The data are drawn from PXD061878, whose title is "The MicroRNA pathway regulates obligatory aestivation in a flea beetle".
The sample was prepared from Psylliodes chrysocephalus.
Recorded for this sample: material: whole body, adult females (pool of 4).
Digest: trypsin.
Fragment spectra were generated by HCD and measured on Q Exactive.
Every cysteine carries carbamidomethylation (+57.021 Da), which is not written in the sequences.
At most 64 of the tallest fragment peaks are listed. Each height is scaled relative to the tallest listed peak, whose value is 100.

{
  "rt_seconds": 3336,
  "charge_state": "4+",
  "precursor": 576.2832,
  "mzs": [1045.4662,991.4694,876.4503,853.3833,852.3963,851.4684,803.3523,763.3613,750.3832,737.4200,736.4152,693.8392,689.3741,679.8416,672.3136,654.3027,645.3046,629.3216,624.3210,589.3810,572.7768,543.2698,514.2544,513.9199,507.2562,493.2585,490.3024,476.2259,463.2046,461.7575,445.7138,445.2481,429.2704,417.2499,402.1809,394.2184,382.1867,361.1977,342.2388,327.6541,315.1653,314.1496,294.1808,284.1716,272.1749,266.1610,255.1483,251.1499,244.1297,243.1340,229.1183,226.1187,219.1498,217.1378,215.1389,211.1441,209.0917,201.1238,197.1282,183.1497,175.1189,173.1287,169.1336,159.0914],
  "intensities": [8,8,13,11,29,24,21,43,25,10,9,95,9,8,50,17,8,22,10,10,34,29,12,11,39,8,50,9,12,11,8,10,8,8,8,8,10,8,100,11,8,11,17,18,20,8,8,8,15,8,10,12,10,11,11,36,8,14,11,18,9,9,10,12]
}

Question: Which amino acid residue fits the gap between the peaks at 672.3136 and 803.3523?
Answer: Between the peaks lies a gap of 131.0387, matching methionine (M), for which the residue mass is 131.0405.

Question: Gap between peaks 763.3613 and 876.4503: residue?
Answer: Between the peaks lies a gap of 113.0890, matching leucine or isoleucine (L/I), for which the residue mass is 113.0841.

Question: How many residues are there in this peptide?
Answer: 19 residues long.

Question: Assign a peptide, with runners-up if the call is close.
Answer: (-17.03)-QPDKPVDLHMIELMEMQHK, 0.99

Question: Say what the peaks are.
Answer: 169.1336 is internal-PV-CO, 197.1282 is internal-PV, 201.1238 is internal-DL-CO, 209.0917 is b2, 215.1389 is internal-IE-CO, 229.1183 is internal-DL, 243.1340 is internal-IE, 244.1297 is internal-DK, 251.1499 is internal-LH, 266.1610 is y2-H2O, 284.1716 is y2, 327.6541 is y5-H2O^2, 382.1867 is b7^2, 394.2184 is y3-H2O, 402.1809 is y6^2, 476.2259 is y11^3, 507.2562 is b9^2, 513.9199 is y12^3, 514.2544 is y12^3 13C, 543.2698 is y4, 572.7768 is b10^2, 629.3216 is b11^2, 645.3046 is y10^2, 654.3027 is y5-H2O, 672.3136 is y5, 693.8392 is b12^2, 750.3832 is b13^2, 763.3613 is b7, 803.3523 is y6, 876.4503 is b8

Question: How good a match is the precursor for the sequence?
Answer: With a calculated m/z of 576.2812, the error comes to +3.5 ppm.

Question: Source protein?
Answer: Chaperonin (PSYICH_LOCUS12621, A0A9P0D070), residues 180 to 198.

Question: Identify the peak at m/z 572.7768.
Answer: The signal at m/z 572.7768 corresponds to b10^2, namely the first 10 residues (QPDKPVDLHM), charge 2+.